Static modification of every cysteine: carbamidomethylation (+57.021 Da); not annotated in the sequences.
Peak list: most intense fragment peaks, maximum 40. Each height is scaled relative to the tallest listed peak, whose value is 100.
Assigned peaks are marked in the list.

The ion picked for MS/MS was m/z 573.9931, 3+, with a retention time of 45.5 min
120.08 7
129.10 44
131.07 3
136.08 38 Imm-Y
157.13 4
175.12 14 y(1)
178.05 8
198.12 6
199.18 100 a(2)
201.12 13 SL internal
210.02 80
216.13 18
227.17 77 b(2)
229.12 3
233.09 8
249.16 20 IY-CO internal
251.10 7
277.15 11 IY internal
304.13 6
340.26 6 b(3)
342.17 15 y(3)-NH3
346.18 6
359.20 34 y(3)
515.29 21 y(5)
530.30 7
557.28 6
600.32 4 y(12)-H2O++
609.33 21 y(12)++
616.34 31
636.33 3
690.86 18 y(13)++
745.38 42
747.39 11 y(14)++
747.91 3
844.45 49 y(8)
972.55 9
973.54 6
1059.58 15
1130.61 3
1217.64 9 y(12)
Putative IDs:
1. LLIYKASSLESGVPSR (probable, 90%)
Modified residues: none
Elemental formula: C77H130N20O24
Monoisotopic mass: 1718.9567 Da
Mass error: +0.5 ppm
Intensity explained: 58%
Bonds covered: 7 of 15
Source protein: Immunoglobulin kappa variable 1-5 (IGKV1-5, P01602)
Location: 68-83

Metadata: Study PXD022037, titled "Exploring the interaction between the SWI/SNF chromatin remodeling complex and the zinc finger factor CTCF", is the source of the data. The biological source of the sample is Homo sapiens. Recorded for this sample: strain: WiT49; material: cell lysate immunoprecipitate; genotype: CTCF overexpression; treatment: anti-CTCF immunoprecipitation; lysate pretreatment: Benzonase. Proteolysis: trypsin. Peptides were fragmented with HCD and the spectra were recorded on Q Exactive HF.